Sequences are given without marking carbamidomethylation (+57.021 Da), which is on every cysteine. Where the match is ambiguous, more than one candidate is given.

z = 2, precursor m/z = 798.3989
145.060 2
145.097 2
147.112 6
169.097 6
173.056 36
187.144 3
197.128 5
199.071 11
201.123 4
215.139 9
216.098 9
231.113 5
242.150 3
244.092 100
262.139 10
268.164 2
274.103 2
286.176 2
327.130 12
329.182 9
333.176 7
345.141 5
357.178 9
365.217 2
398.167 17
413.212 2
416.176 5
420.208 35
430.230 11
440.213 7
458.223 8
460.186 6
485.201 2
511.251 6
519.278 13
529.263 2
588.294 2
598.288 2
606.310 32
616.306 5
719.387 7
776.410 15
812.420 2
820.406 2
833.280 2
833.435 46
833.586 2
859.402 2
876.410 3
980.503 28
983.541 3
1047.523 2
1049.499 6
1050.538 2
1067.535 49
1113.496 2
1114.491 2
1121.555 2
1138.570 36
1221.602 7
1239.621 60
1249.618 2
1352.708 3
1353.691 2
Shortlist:
  DGAITASFGGISVSADK (99%)
Modified residues: none; Theoretical neutral mass: 1594.7839 Da; Matched intensity: 84%; Bond coverage: 15 of 16; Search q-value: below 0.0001
Assigned peaks: a2 (145.060) | y1 (147.112) | b2 (173.056) | internal IT-28 (187.144) | internal IT-18 (197.128) | internal IS (201.123) | internal IT (215.139) | a3 (216.098) | internal GAI (242.150) | b3 (244.092) | y2 (262.139) | internal AIT-18 (268.164) | internal SAD (274.103) | internal AIT (286.176) | a4 (329.182) | y3 (333.176) | b4 (357.178) | y4 (420.208) | a5 (430.230) | b5-18 (440.213) | b5 (458.223) | b6-18 (511.251) | y5 (519.278) | b6 (529.263) | y6-18 (588.294) | b7-18 (598.288) | y6 (606.310) | y7 (719.387) | y8 (776.410) | y9 (833.435) | y10 (980.503) | y11 (1067.535) | y12-17 (1121.555) | y12 (1138.570) | y13-18 (1221.602) | y13 (1239.621) | y14 (1352.708)

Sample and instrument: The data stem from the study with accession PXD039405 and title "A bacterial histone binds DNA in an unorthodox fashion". Sample conditions: organism: Bdellovibrio bacteriovorus; material: cells; extract: whole cell extract; method: Q Exactive, HCD, 120 min gradient. Digestion of the proteins employed trypsin. Dissociation method: HCD.